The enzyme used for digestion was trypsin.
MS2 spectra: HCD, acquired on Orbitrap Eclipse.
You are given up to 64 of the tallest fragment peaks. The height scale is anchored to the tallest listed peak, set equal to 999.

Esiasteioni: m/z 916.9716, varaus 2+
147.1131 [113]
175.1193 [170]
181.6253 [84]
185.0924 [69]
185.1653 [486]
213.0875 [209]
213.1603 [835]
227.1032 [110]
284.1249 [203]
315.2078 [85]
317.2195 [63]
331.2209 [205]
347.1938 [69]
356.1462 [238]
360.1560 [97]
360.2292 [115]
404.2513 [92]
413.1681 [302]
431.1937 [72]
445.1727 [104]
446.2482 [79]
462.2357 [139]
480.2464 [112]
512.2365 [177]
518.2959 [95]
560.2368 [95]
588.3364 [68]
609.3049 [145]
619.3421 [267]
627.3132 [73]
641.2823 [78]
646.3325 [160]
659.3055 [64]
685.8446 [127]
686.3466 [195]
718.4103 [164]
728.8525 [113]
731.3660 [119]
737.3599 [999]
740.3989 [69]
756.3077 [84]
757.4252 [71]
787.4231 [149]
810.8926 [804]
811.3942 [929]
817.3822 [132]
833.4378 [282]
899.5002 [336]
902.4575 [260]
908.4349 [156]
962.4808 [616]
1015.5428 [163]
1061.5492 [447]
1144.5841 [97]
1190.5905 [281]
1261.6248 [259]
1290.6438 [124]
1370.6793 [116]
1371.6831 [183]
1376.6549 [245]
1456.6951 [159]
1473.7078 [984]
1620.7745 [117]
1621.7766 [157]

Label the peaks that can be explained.
- 147.1131: y1 +K
- 317.2195: y3 +GL
- 404.2513: y4 +S
- 518.2959: y5 +N
- 619.3421: y6 +T
- 718.4103: y7 +V
- 833.4378: y8 +D
- 962.4808: y9 +E
- 1061.5492: y10 +V
- 1190.5905: y11 +E
- 1261.6248: y12 +A
- 1376.6549: y13 +D
- 1473.7078: y14 +P
- 737.3599: y14++
- 1620.7745: y15 +F
- 810.8926: y15++
- 213.1603: b2 +VI
- 360.2292: b3 +F
- 1456.6951: y14-NH3
- 185.1653: a2
- 185.0924: internal PD-CO
- 213.0875: internal PD
- 284.1249: internal PDA
- 360.1560: internal FPD
- 413.1681: internal PDAE
- 431.1937: internal FPDA
- 512.2365: internal PDAEV
- 641.2823: internal PDAEVE
- 811.3942: y15++ iso1
- 1621.7766: y15 iso1

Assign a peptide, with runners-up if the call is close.
VIFPDAEVEDVTNSGLK
Est. probability: 0.99

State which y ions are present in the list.
y1, y3, y4, y5, y6, y7, y8, y9, y10, y11, y12, y13, y14 and y15.

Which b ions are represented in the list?
b2 and b3.